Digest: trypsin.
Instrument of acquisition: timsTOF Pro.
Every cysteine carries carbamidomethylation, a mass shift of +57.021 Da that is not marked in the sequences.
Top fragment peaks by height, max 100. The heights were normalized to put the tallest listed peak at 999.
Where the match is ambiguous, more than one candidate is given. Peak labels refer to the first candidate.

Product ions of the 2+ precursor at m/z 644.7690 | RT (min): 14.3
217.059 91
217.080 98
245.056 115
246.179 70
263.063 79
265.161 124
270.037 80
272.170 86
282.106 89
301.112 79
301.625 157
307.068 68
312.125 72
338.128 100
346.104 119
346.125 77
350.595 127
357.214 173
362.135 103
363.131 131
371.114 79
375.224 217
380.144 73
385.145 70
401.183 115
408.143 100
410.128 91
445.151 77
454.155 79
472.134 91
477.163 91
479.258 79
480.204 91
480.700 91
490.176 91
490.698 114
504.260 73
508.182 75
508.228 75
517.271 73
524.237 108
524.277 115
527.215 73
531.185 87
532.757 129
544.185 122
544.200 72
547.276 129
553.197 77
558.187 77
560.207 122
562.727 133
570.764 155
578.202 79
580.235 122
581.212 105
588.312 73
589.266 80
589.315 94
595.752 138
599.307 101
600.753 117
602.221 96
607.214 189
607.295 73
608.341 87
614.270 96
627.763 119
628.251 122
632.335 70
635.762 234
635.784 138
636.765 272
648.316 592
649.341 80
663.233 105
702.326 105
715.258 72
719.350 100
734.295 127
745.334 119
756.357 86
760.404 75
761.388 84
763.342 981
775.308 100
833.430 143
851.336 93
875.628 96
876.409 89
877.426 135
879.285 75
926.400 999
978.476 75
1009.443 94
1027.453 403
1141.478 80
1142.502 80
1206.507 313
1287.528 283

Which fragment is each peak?
246.18 = y2; 375.22 = y3; 547.28 = y5; 648.32 = y6; 763.34 = y7; 926.40 = y8; 1027.45 = y9; 1141.48 = y10; 363.13 = b3; 357.21 = y3-18; 745.33 = y7-18; 1009.44 = y9-18; 245.06 = b2-17; 346.10 = b3-17; 508.18 = b4-18; 635.76 = precursor-18(2+); 362.14 = int. TYD-18; 380.14 = int. TYD

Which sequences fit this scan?
M(ox)NTYDTGDEVK
ID confidence: 0.99

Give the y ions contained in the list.
y2, y3, y5, y6, y7, y8, y9 and y10.

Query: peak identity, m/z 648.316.
At m/z 648.316: y6, corresponding to the last 6 residues (TGDEVK), charge 1+.